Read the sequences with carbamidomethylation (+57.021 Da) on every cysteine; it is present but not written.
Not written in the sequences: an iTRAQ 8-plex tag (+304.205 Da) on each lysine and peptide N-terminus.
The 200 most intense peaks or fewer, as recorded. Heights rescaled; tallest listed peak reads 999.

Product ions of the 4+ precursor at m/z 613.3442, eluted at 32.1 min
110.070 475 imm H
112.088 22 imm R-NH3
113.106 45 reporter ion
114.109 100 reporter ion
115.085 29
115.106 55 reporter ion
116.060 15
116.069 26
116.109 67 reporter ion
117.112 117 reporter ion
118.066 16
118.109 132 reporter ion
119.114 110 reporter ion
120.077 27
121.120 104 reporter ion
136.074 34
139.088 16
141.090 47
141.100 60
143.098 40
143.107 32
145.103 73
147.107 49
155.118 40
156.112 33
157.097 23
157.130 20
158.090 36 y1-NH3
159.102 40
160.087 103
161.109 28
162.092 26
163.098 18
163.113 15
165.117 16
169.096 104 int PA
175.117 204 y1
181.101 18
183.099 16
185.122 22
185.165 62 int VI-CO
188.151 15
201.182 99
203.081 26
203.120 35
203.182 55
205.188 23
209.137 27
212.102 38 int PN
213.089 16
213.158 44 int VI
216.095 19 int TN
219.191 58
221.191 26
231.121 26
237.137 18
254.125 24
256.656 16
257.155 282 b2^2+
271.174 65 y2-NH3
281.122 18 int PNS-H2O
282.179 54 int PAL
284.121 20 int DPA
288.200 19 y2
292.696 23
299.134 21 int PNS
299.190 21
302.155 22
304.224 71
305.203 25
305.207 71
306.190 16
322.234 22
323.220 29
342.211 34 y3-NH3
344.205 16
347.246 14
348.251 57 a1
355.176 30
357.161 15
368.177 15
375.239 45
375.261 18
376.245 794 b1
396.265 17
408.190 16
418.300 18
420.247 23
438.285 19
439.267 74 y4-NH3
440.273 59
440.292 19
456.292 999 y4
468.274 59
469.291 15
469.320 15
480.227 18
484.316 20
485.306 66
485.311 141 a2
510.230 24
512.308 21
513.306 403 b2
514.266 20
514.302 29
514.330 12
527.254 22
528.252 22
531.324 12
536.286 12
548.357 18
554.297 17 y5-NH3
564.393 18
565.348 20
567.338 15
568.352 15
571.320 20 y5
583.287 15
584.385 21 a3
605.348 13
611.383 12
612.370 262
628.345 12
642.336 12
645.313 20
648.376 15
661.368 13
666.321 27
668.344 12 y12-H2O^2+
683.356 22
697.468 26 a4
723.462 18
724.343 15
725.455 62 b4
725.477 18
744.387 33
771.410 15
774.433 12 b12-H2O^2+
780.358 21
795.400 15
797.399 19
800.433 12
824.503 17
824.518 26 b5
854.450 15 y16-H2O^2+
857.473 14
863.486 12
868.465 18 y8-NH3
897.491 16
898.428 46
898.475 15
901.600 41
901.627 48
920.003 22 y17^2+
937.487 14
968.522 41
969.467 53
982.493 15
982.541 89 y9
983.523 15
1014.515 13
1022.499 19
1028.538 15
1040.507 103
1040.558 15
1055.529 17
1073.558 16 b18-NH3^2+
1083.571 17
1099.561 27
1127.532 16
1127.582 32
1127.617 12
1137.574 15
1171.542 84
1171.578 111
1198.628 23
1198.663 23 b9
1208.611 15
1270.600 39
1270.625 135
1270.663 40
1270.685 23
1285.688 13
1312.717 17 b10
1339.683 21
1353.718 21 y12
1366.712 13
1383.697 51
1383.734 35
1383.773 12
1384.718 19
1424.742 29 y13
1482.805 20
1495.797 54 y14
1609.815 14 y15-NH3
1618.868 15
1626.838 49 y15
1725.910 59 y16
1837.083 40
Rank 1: AHVIVMAATNRPNSIDPALR (confidence 99%)
Modifications: only the fixed ones
Molecular formula: C99[13C]7H180N33[15N]O30S
Calculated monoisotopic mass: 2449.3531 Da
Precursor error: -2.2 ppm
Species: Mus musculus
Residues the ladder does not order: P12-I15, P17-A18

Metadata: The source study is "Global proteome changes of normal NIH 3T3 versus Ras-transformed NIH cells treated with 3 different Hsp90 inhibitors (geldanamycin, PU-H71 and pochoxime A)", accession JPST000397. Species sampled: Mus musculus. The sample: material: cultured fibroblast cells; time: 24 h treatment; medium: DMEM with 10% fetal bovine serum; mixed in run: normal NIH-3T3 and Ras-transformed NIH-3T3 cells treated with vehicle (DMSO), geldanamycin, PU-H71 or pochoxime A. The digestion used trypsin. These spectra were measured on TripleTOF 5600.